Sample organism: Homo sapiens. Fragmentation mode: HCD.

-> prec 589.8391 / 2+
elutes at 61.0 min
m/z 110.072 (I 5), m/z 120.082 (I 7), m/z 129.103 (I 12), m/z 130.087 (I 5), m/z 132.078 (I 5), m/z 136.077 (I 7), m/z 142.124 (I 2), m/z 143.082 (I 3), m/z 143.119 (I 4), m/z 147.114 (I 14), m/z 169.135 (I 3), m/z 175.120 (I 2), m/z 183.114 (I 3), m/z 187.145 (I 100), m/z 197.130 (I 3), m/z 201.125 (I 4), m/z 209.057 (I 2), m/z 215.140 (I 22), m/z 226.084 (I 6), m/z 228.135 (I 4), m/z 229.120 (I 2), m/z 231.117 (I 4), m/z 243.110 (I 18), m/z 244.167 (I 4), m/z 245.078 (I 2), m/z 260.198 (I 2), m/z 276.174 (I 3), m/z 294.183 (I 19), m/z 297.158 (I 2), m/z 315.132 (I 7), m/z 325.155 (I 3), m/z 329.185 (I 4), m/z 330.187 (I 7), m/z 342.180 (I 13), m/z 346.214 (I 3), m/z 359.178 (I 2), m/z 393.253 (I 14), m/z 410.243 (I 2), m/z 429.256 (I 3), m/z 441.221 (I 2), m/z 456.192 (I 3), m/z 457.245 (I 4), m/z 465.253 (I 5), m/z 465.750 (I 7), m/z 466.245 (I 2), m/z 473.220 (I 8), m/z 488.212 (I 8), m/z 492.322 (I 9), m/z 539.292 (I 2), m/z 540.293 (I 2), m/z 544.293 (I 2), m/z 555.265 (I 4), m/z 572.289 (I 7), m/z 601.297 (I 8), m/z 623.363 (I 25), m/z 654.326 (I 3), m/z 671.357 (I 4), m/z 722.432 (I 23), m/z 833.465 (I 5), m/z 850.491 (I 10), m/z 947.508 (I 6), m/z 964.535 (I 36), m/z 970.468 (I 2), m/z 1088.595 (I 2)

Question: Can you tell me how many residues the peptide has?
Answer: Residue count: 10.

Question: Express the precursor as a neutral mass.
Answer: That works out to 1177.664 Da: (m/z − 1.00728) × 2.

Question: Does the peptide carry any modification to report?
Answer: None.

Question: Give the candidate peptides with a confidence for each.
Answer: TLNQVMVVFK (99%)

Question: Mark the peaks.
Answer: 187.145: a2+; 964.535: y8+; 623.363: y5+; 722.432: y6+; 215.140: b2+; 294.183: y2+; 243.110: int. NQ; 393.253: y3+; 147.114: y1+; 342.180: int. NQV; 129.103: y1-H2O+; 850.491: y7+; 492.322: y4+; 473.220: int. NQVM; 330.187: int. VMV; 120.082: immonium F; 947.508: y8-NH3+; 130.087: y1-NH3+; 833.465: y7-NH3+; 228.135: int. LN; 457.245: b4+; 231.117: int. VM; 329.185: b3+; 197.130: b2-H2O+; 346.214: int. VVF; 429.256: int. VMVV; 276.174: y2-H2O+; 359.178: int. QVM

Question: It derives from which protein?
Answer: Cullin-1 (CUL1, Q13616), residues 445 to 454.

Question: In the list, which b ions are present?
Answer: b2, b3 and b4.